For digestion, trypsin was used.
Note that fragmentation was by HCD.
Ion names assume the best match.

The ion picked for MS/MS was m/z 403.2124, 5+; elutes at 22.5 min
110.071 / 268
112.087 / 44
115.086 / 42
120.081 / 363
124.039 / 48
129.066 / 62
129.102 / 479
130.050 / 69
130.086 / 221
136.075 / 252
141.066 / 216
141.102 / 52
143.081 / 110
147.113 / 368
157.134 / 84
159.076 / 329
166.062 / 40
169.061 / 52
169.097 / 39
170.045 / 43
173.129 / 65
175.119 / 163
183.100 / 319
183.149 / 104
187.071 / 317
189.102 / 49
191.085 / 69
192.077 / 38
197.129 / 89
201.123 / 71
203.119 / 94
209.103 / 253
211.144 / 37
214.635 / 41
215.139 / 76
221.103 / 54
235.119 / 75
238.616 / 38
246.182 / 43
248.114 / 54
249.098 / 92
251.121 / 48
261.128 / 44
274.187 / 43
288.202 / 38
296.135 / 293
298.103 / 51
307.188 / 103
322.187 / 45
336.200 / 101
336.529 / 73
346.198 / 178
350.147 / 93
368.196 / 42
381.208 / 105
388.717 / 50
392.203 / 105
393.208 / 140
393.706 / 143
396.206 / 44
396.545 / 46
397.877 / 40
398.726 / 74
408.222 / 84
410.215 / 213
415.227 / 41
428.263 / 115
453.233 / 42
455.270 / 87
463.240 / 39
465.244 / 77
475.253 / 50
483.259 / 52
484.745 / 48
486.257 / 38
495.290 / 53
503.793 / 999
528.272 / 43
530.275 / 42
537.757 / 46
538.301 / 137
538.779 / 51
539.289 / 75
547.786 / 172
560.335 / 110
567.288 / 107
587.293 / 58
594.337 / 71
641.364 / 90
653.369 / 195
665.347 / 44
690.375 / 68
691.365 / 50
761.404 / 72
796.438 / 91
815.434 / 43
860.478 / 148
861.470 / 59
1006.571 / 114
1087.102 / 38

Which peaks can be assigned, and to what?
503.793,y9^2
129.102,y1-H2O
147.113,y1
296.135,b3
110.071,Imm-H
209.103,b2
130.086,y1-NH3
653.369,y12^2
1006.571,y9
560.335,y10^2
336.200,y9^3
796.438,y7
641.364,y6-H2O
455.270,y8^2
398.726,y7^2
261.128,b5^2
112.087,Imm-R-NH3
246.182,y2
486.257,y5-NH3

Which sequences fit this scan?
AHSPQGEGEIPLHRGEAVK [near certain]

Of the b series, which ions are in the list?
b2, b3 and b5.

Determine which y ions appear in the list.
y1, y2, y7, y8, y9, y10 and y12.

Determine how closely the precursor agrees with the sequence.
The error is +1.0 ppm relative to the theoretical m/z of 403.2120.

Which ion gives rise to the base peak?
The peak at m/z 503.793 comes from y9^2, that is, the last 9 residues (PLHRGEAVK), charge 2+.